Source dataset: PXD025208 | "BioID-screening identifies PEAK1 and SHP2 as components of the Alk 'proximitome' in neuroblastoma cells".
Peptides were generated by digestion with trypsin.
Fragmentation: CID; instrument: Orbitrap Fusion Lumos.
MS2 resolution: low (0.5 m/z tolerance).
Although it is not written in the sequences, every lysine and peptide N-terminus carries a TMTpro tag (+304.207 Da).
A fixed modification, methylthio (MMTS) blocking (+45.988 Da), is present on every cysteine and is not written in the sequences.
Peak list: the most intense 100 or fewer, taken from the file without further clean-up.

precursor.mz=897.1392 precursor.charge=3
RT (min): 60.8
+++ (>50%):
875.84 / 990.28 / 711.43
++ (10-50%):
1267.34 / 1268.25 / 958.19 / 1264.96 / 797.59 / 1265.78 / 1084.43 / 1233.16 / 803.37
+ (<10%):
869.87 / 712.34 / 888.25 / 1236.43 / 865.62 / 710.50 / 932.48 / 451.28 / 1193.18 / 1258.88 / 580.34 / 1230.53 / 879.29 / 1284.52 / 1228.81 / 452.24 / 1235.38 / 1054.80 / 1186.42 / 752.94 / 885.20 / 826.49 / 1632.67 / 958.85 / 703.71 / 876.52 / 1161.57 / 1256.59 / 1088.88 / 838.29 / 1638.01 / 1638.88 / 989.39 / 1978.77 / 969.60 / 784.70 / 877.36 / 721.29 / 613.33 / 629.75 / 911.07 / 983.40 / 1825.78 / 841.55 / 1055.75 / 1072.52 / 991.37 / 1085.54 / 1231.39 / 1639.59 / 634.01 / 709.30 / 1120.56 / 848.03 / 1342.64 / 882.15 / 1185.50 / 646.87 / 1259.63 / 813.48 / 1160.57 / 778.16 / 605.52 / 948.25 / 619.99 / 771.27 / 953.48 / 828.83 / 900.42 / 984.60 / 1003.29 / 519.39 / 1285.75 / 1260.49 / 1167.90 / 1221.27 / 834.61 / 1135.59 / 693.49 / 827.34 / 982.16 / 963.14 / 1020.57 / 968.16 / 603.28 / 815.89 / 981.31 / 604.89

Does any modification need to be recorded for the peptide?
Yes. The peptide carries the following: oxidation on M9.

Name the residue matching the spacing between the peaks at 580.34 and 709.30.
The gap is 128.96, which matches glutamate (E), residue mass 129.04.

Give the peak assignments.
- 451.28: y1 +K
- 711.43: y3 +PY
- 826.49: y4 +D
- 1258.88: y5 +K
- 752.94: y7^2 +VM[+15.9949]
- 803.37: y8^2 +T
- 580.34: b2 +FQ
- 709.30: b3 +E
- 838.29: b4 +E
- 969.60: b5 +M
- 1084.43: b6 +D
- 1185.50: b7 +T
- 1284.52: b8 +V
- 932.48: b10^2 +M[+15.9949]K
- 990.28: b11^2 +D
- 712.34: y3 13C
- 827.34: y4 13C
- 1085.54: b6 13C

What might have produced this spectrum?
FQEEMDTVM[+15.9949]KDPYK (secure, 99%)

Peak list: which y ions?
y1, y3, y4, y5, y7 and y8.

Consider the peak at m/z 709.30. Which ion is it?
Ion: b3. m/z: 709.30. Corresponds to the first 3 residues (FQE), charge 1+.

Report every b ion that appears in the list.
b2, b3, b4, b5, b6, b7, b8, b10 and b11.

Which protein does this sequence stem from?
Nucleolar GTP-binding protein 2 (GNL2, Q13823), residues 95 to 108.